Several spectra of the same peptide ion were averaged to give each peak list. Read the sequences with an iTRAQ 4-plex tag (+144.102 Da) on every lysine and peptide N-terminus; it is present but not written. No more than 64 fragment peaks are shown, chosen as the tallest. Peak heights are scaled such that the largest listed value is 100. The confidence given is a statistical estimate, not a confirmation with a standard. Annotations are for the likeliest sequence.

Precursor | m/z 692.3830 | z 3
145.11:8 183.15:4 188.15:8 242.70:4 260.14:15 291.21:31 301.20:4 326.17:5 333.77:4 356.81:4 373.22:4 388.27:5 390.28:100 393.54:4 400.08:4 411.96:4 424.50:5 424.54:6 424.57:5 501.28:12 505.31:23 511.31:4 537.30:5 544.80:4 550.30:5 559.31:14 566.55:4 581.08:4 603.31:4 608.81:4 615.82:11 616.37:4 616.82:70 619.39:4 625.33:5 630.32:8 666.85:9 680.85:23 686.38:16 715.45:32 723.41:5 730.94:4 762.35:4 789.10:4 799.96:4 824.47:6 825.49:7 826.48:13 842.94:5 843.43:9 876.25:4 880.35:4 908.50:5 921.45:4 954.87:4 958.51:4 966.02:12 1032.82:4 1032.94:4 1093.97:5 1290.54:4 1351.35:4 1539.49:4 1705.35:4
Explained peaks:
291.21 y1
390.28 y2
505.31 y3
715.45 y5
723.41 y10++
908.50 y13++
260.14 b1
373.22 b2
501.28 b3
630.32 b4
559.31 b7++
616.82 b8++
680.85 b9++
843.43 b12++
825.49 y6-H2O
826.48 y6-NH3
550.30 b7-H2O++
686.38 prec-H2O+++
326.17 int. PID
603.31 int. NTKD
145.11 tag ion
Rank 1: DIQENTKDQPIDVK
Estimated confidence: near certain
PTMs: only the fixed ones | Calculated monoisotopic mass: 2074.1272 Da | Cleavages seen: 10 of 13

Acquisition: The sample was prepared from Plasmodium falciparum. Frag. method: HCD.